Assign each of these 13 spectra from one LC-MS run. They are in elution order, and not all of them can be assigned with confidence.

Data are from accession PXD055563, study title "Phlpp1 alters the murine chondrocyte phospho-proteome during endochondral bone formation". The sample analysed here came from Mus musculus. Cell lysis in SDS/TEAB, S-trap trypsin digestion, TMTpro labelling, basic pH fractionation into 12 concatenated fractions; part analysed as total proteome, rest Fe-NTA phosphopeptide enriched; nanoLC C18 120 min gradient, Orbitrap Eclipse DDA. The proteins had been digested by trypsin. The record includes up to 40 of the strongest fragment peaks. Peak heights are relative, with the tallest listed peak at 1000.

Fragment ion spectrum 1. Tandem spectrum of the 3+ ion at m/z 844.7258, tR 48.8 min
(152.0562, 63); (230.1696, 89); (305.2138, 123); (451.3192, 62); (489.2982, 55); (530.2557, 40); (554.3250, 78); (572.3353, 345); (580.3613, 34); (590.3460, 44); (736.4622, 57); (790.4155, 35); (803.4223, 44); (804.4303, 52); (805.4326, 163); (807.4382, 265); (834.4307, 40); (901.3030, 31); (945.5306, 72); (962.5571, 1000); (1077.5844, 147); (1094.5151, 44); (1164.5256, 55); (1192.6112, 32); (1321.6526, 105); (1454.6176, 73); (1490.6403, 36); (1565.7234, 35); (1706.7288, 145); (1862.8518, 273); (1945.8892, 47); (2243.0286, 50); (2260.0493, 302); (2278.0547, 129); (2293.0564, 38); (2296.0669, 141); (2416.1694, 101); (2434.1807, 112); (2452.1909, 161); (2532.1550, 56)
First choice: (+304.21)-PST(+79.97)PAEEDEDDPEREK(+304.21)
Confidence: high
Interpreted peaks: y1+ at 451.3192 | y2+ at 580.3613 | y3+ at 736.4622 | y5+ at 962.5571 | y6+ at 1077.5844 | y7+ at 1192.6112 | y8+ at 1321.6526 | y10+ at 1565.7234 | y13+ at 1862.8518 | b2+ at 489.2982 | y5-NH3+ at 945.5306 | y14-H3PO4+ at 1945.8892 | b3-H3PO4+ at 572.3353 | precursor+ at 2532.1550 | cleaved tag at 305.2138

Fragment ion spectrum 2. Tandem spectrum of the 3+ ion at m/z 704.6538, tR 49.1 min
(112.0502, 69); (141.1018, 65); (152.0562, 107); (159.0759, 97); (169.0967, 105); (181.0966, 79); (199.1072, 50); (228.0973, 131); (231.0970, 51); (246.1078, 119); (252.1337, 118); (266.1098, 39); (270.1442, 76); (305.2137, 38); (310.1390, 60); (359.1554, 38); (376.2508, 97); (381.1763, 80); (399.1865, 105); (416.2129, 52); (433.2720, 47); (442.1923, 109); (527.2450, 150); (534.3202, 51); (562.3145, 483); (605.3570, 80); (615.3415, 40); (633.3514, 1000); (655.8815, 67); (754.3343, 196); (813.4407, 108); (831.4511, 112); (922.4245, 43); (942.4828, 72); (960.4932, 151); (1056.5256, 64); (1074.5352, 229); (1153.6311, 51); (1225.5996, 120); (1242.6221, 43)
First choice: (+304.21)-AGEAPTENPAPATEQSS(+79.97)A
Confidence: low
Other possibilities: (+304.21)-AGEAPTENPAPATEQS(+79.97)SA (very low); (+304.21)-AGEAPTENPAPAT(+79.97)EQSSA (very low)
Too few site-determining ions to place the modification firmly.
Interpreted peaks (best match): b1+ at 376.2508 | b2+ at 433.2720 | b3+ at 562.3145 | b4+ at 633.3514 | b6+ at 831.4511 | b7+ at 960.4932 | b8+ at 1074.5352 | b10+ at 1242.6221 | y2-H3PO4+ at 159.0759 | y3-H3PO4+ at 246.1078 | b4-H2O+ at 615.3415 | b6-H2O+ at 813.4407 | b7-H2O+ at 942.4828 | b8-H2O+ at 1056.5256 | b10-NH3+ at 1225.5996 | a3+ at 534.3202 | a4+ at 605.3570 | int AP-CO at 141.1018 | int AP at 169.0967 | int PT-H2O at 181.0966 | int PT at 199.1072 | int TE at 231.0970 | int APT-H2O at 252.1337 | int APT at 270.1442 | int TEQ at 359.1554 | int EAPT at 399.1865 | int PTEN at 442.1923 | int PATEQ at 527.2450 | cleaved tag at 305.2137

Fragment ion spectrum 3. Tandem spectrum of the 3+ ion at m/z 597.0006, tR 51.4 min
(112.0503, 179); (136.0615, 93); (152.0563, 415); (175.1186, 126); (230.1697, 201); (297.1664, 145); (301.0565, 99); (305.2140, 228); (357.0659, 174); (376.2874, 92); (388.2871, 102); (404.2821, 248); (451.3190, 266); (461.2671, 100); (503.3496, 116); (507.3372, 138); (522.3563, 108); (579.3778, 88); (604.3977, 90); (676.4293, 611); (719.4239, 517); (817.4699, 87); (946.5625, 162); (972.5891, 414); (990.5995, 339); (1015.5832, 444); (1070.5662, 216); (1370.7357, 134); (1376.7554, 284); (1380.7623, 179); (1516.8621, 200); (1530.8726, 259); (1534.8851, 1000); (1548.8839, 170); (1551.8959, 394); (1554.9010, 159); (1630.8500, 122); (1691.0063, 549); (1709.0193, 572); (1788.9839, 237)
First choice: (+304.21)-VVT(+79.97)N(+0.98)ARSPGAK(+304.21)
Confidence: medium
Interpreted peaks: y1+ at 451.3190 | y2+ at 522.3563 | y3+ at 579.3778 | y4+ at 676.4293 | y7+ at 990.5995 | b1+ at 404.2821 | b2+ at 503.3496 | y7-H2O+ at 972.5891 | b7-H3PO4+ at 1015.5832 | a1+ at 376.2874 | precursor+ at 1788.9839 | cleaved tag at 305.2140

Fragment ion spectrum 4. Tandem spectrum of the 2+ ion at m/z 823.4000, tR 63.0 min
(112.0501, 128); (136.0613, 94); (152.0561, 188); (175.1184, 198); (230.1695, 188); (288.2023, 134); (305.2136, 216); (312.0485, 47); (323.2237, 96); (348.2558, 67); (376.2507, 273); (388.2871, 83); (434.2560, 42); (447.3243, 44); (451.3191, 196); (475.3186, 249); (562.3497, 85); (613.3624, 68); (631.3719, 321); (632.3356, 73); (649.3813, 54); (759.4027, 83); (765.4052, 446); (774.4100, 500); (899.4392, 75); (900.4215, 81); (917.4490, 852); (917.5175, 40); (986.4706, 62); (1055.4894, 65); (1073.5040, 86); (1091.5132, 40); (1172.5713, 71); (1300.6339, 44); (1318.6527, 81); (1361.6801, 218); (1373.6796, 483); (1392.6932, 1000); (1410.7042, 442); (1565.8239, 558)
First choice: (+304.21)-AVSS(+79.97)PGMSQELR
Confidence: high
Interpreted peaks: y1+ at 175.1184 | y2+ at 288.2023 | y5+ at 632.3356 | y8+ at 917.4490 | b1+ at 376.2507 | b2+ at 475.3186 | b3+ at 562.3497 | y8-H2O+ at 899.4392 | y8-NH3+ at 900.4215 | y9-H3PO4+ at 986.4706 | y10-H3PO4+ at 1073.5040 | y11-H3PO4+ at 1172.5713 | b4-H3PO4+ at 631.3719 | a1+ at 348.2558 | a2+ at 447.3243 | precursor-H3PO4++ at 774.4100 | cleaved tag at 305.2136

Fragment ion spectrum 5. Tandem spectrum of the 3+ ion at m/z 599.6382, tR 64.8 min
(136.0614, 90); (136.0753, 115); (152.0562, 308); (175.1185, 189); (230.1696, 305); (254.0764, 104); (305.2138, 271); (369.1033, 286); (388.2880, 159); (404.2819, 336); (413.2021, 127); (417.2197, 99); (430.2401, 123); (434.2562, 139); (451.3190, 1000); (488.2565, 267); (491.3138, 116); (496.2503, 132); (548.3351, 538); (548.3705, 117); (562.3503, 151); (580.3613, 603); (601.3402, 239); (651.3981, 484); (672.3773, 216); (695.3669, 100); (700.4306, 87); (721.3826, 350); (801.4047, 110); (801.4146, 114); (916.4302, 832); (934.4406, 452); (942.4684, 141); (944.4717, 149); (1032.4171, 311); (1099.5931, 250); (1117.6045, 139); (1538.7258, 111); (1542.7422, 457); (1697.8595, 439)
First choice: (+304.21)-VSGSS(+79.97)DDLAEK(+304.21) as its M+1 isotope
Confidence: medium
Other possibilities: (+304.21)-VSGS(+79.97)SDDLAEK(+304.21) as its M+1 isotope (very low)
Too few site-determining ions to place the modification firmly.
Interpreted peaks (best match): y1+ at 451.3190 | y2+ at 580.3613 | y3+ at 651.3981 | b1+ at 404.2819 | b2+ at 491.3138 | b3+ at 548.3351 | b7+ at 1032.4171 | y2-H2O+ at 562.3503 | b7-H3PO4+ at 934.4406 | cleaved tag at 305.2138

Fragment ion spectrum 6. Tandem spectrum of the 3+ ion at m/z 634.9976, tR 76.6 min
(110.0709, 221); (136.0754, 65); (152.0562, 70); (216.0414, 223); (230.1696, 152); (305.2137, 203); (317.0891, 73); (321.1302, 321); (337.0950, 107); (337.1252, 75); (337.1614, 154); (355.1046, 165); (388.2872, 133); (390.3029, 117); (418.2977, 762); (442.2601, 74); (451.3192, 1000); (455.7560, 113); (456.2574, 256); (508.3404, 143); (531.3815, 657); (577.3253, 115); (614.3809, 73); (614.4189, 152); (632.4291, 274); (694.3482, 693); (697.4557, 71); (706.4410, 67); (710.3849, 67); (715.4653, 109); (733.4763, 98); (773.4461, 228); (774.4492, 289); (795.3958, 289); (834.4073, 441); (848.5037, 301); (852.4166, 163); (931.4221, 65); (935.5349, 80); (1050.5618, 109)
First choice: (+304.21)-LITTDSDGTY(+79.97)K(+304.21) as its M+1 isotope
Confidence: high
Interpreted peaks: y1+ at 451.3192 | y2+ at 694.3482 | y3+ at 795.3958 | y4+ at 852.4166 | b1+ at 418.2977 | b2+ at 531.3815 | b3+ at 632.4291 | b4+ at 733.4763 | b5+ at 848.5037 | b6+ at 935.5349 | b7+ at 1050.5618 | y4-H2O+ at 834.4073 | b3-H2O+ at 614.4189 | b4-H2O+ at 715.4653 | a1+ at 390.3029 | imm(Y) at 136.0754 | imm(Y(ph)) at 216.0414 | cleaved tag at 305.2137

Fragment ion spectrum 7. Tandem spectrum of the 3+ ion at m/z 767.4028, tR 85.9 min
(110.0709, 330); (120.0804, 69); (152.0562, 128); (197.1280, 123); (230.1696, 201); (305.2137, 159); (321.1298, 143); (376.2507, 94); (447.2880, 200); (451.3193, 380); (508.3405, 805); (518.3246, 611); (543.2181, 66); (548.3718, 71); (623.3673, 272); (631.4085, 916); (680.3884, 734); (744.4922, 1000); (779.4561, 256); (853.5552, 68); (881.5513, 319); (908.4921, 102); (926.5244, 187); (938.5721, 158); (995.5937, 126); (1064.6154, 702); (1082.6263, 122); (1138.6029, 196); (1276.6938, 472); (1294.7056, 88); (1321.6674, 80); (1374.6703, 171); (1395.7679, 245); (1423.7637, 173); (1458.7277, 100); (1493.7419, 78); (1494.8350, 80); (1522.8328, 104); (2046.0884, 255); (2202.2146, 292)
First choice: (+304.21)-AAAILHGGS(+79.97)PDFVGN(+0.98)GK(+304.21)
Confidence: fairly high
Interpreted peaks: y1+ at 451.3193 | y2+ at 508.3405 | y3+ at 623.3673 | y4+ at 680.3884 | y5+ at 779.4561 | y6+ at 926.5244 | y8+ at 1138.6029 | b1+ at 376.2507 | b2+ at 447.2880 | b3+ at 518.3246 | b4+ at 631.4085 | b5+ at 744.4922 | b6+ at 881.5513 | b7+ at 938.5721 | b8+ at 995.5937 | b11+ at 1374.6703 | y11-H3PO4+ at 1321.6674 | y12-H3PO4+ at 1458.7277 | b9-H3PO4+ at 1064.6154 | b11-H3PO4+ at 1276.6938 | b12-H3PO4+ at 1423.7637 | b13-H3PO4+ at 1522.8328 | a6+ at 853.5552 | imm(H) at 110.0709 | imm(F) at 120.0804 | cleaved tag at 305.2137

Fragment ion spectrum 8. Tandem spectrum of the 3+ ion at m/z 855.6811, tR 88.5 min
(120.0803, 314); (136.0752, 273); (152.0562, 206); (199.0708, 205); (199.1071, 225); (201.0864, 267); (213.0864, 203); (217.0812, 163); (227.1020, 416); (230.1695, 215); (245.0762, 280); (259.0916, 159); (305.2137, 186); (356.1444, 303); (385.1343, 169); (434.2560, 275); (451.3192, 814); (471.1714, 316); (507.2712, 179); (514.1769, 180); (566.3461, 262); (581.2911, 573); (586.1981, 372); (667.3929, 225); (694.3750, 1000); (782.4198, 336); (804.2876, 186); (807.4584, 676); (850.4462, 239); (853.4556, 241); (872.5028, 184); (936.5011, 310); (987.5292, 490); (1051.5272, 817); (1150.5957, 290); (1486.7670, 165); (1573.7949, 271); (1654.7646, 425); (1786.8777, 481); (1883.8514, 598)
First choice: (+304.21)-EM(+15.99)LLEDVGS(+79.97)EEEPEEDDEA
Confidence: fairly high
Interpreted peaks: y7+ at 804.2876 | b1+ at 434.2560 | b2+ at 581.2911 | b3+ at 694.3750 | b4+ at 807.4584 | b5+ at 936.5011 | b6+ at 1051.5272 | b7+ at 1150.5957 | y2-H2O+ at 201.0864 | b5-CH4SO+ at 872.5028 | b6-CH4SO+ at 987.5292 | int EEP at 356.1444 | int PEED at 471.1714 | int PEEDD at 586.1981 | cleaved tag at 305.2137

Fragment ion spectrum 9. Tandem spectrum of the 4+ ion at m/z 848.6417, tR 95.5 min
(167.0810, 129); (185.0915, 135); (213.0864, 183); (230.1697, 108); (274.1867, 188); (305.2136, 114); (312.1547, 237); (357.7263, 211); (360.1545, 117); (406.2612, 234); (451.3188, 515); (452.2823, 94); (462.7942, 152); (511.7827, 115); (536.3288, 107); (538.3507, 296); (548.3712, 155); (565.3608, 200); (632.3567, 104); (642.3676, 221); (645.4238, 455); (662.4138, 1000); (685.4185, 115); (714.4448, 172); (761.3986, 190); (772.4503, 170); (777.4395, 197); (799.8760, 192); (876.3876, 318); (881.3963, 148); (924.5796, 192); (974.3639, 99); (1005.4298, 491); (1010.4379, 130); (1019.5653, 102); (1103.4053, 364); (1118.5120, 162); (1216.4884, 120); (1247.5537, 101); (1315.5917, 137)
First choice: (+304.21)-EES(+79.97)EDELEETN(+0.98)GSNPVDIEIDPNK(+304.21)
Confidence: medium
Other possibilities: (+304.21)-EES(+79.97)EDELEETNGSN(+0.98)PVDIEIDPNK(+304.21) (very low)
Interpreted peaks (best match): y1+ at 451.3188 | y2+ at 565.3608 | y3+ at 662.4138 | y4+ at 777.4395 | y6+ at 1019.5653 | b5+ at 974.3639 | b6+ at 1103.4053 | b7+ at 1216.4884 | b5-H3PO4+ at 876.3876 | b6-H3PO4+ at 1005.4298 | b7-H3PO4+ at 1118.5120 | b8-H3PO4+ at 1247.5537 | a1+ at 406.2612 | int DP-CO at 185.0915 | int DP at 213.0864 | int PVD at 312.1547 | cleaved tag at 305.2136

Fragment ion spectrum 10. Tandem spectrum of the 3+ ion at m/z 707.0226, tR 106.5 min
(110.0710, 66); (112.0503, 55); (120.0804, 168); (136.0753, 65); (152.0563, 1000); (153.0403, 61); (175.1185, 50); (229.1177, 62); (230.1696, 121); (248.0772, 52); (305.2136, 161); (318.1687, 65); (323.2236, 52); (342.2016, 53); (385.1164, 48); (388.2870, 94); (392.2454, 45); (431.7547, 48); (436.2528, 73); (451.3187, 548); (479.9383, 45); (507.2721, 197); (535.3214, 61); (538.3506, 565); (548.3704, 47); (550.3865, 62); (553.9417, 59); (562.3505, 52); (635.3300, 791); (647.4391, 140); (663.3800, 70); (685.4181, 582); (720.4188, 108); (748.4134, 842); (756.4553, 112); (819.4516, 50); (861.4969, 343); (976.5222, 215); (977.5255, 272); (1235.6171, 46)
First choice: (+304.21)-SDQLLDMS(+79.97)SAFSK(+304.21) as its M+2 isotope
Confidence: low
Other possibilities: (+304.21)-SDQLLDMSS(+79.97)AFSK(+304.21) as its M+2 isotope (low)
Too few site-determining ions to place the modification firmly.
Interpreted peaks (best match): y1+ at 451.3187 | y2+ at 538.3506 | y3+ at 685.4181 | y4+ at 756.4553 | b1+ at 392.2454 | b2+ at 507.2721 | b3+ at 635.3300 | b4+ at 748.4134 | b5+ at 861.4969 | b6+ at 976.5222 | a4+ at 720.4188 | int LD at 229.1177 | int LLD at 342.2016 | imm(F) at 120.0804 | cleaved tag at 305.2136 | b6+ 13C at 977.5255

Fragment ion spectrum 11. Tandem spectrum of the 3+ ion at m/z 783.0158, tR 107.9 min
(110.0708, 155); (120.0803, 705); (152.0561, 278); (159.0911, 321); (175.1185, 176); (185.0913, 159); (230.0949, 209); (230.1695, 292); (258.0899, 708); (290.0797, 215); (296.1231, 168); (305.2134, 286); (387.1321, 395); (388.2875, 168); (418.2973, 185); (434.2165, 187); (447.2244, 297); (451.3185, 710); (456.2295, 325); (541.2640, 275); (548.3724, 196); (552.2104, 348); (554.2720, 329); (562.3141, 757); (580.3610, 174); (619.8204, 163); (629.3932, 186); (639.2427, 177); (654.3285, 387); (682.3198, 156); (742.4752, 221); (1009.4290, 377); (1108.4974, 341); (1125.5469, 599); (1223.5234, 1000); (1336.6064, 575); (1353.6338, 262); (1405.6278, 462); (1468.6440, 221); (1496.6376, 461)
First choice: (+304.21)-STS(+79.97)PHDVDLC(+57.02)LVSPC(+57.02)EF
Confidence: medium
Other possibilities: (+304.21)-ST(+79.97)SPHDVDLC(+57.02)LVSPC(+57.02)EF (very low)
Too few site-determining ions to place the modification firmly.
Interpreted peaks (best match): y4+ at 552.2104 | y5+ at 639.2427 | b6+ at 1009.4290 | b7+ at 1108.4974 | b8+ at 1223.5234 | b9+ at 1336.6064 | b10+ at 1496.6376 | b3-H3PO4+ at 562.3141 | b6-H3PO4++ at 456.2295 | b8-H3PO4+ at 1125.5469 | b9-H3PO4++ at 619.8204 | a10+ at 1468.6440 | int SP at 185.0913 | int PC(+57.02)-CO at 230.0949 | int PC(+57.02) at 258.0899 | int C(+57.02)E at 290.0797 | int PC(+57.02)E at 387.1321 | imm(H) at 110.0708 | imm(F) at 120.0803 | cleaved tag at 305.2134

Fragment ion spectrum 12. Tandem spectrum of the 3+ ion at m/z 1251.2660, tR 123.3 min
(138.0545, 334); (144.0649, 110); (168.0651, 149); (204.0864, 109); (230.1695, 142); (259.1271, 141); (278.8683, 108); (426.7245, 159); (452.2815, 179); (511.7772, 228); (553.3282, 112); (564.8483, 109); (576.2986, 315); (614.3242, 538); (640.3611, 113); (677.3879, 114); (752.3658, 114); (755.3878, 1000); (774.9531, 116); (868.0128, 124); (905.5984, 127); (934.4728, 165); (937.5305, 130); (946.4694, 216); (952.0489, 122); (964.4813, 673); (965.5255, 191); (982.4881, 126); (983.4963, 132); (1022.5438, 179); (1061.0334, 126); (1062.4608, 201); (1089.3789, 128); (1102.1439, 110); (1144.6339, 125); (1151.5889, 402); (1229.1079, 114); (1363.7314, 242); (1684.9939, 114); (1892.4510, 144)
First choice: (+304.21)-FTSDPIGEVLVNSGNLSSSVIST(+79.97)PPSS(+79.97)PEVNR as its M+1 isotope
Confidence: very low
Other possibilities: (+304.21)-FTSDPIGEVLVNSGNLSS(+79.97)SVISTPPSS(+79.97)PEVNR as its M+1 isotope (very low); (+304.21)-FTSDPIGEVLVNSGNLSSS(+79.97)VISTPPSS(+79.97)PEVNR as its M+1 isotope (very low); (+304.21)-FTSDPIGEVLVNSGNLS(+79.97)SSVISTPPSS(+79.97)PEVNR as its M+1 isotope (very low)
Too few site-determining ions to place the modification firmly.
Interpreted peaks (best match): y5+ at 614.3242 | y9+ at 1062.4608 | b1+ at 452.2815 | b2+ at 553.3282 | b3+ at 640.3611 | b4+ at 755.3878 | b6+ at 965.5255 | b7+ at 1022.5438 | b8+ at 1151.5889 | b10+ at 1363.7314 | y9-H3PO4+ at 964.4813 | a6+ at 937.5305

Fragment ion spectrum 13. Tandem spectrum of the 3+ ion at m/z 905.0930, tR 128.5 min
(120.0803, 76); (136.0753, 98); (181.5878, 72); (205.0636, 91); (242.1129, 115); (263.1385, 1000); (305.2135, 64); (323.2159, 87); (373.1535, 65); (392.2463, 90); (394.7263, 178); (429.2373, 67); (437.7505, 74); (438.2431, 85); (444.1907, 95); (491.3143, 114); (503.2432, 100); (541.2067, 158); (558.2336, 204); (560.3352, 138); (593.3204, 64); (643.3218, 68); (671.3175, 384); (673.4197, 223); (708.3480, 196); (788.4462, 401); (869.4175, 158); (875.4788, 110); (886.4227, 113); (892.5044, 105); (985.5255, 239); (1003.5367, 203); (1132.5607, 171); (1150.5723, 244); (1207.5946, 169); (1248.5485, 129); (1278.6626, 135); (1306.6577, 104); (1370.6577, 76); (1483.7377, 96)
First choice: (+304.21)-SVS(+79.97)LDSQM(+15.99)GYLPTPGSMANLPF as its M+1 isotope
Confidence: high
Interpreted peaks: y2+ at 263.1385 | b1+ at 392.2463 | b2+ at 491.3143 | b5+ at 886.4227 | b8+ at 1248.5485 | b3-H3PO4+ at 560.3352 | b4-H3PO4+ at 673.4197 | b5-H3PO4+ at 788.4462 | b6-H3PO4+ at 875.4788 | b7-H3PO4+ at 1003.5367 | b8-H3PO4+ at 1150.5723 | b9-H3PO4+ at 1207.5946 | b10-H3PO4+ at 1370.6577 | b11-H3PO4+ at 1483.7377 | int M(+15.99)G at 205.0636 | int PGS at 242.1129 | int PGSM at 373.1535 | int PGSMA at 444.1907 | int PGSMAN at 558.2336 | imm(F) at 120.0803 | imm(Y) at 136.0753 | cleaved tag at 305.2135